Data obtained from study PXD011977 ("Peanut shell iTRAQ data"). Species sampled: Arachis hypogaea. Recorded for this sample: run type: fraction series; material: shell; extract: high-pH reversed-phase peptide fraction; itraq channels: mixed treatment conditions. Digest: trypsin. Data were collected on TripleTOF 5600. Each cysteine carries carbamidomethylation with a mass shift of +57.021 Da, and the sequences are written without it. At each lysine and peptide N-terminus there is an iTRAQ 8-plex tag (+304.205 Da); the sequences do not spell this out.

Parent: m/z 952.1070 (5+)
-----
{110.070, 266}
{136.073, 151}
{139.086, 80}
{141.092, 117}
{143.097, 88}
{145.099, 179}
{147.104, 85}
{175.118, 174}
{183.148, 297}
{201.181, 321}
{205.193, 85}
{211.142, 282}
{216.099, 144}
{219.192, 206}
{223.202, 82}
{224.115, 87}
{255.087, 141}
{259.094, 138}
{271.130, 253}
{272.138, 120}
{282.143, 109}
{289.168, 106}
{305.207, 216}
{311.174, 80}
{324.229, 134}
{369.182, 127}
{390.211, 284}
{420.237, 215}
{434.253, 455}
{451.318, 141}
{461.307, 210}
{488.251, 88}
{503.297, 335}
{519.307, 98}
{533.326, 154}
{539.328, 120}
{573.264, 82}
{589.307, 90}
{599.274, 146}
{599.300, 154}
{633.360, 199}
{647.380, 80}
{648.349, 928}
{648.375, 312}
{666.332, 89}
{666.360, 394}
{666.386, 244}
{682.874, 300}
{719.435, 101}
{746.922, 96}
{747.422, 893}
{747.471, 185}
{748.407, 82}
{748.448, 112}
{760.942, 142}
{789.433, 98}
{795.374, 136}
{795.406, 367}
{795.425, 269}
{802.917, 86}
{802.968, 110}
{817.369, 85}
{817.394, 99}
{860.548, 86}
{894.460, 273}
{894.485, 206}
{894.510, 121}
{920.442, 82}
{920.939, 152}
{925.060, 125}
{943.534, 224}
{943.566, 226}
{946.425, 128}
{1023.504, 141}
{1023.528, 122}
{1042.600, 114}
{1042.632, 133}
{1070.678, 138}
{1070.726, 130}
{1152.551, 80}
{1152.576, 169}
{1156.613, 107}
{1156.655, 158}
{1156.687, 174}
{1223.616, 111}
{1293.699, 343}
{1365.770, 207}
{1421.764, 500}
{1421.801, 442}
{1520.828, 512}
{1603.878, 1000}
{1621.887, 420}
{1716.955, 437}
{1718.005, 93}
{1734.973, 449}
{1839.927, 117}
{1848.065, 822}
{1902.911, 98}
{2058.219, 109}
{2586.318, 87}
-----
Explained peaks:
immonium H	110.070
immonium Y	136.073
y1	175.118
int. LP-CO	183.148
int. LP	211.142
int. SQ	216.099
int. EE	259.094
y2-NH3	272.138
int. PPS	282.143
int. ILP	324.229
y3	390.211
b1	434.253
y4	503.297
b2	533.326
b3	648.349
y5	666.360
b11++	682.874
b4	747.422
y6	795.406
y7	894.460
y16++	920.442
y16++ 13C	920.939
b6	943.534
y8	1023.504
b7	1042.600
y9	1152.551
b9	1156.655
b10	1293.699
b12	1421.764
b13	1520.828
b14-H2O	1603.878
b14	1621.887
b15-H2O	1716.955
b15	1734.973
b16	1848.065
b18	2058.219
y20	2586.318
Candidates: {"EVDVPVVGGHAGVTILPLLSQVKPPSSFTAEEVEYLTNR": 0.99}
Molecular formula: C201[13C]14H347N53[15N]2O65 | Theoretical neutral mass: 4755.5948 Da | Precursor mass error: -20.2 ppm | Share of listed intensity explained: 57% | Bond coverage: 25 of 38 | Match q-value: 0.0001 | Neutral mass: 4755.499 Da | Order not fixed by the main ion series: P5-V6, P17-L18, S20-K23, P24-A30, T37-N38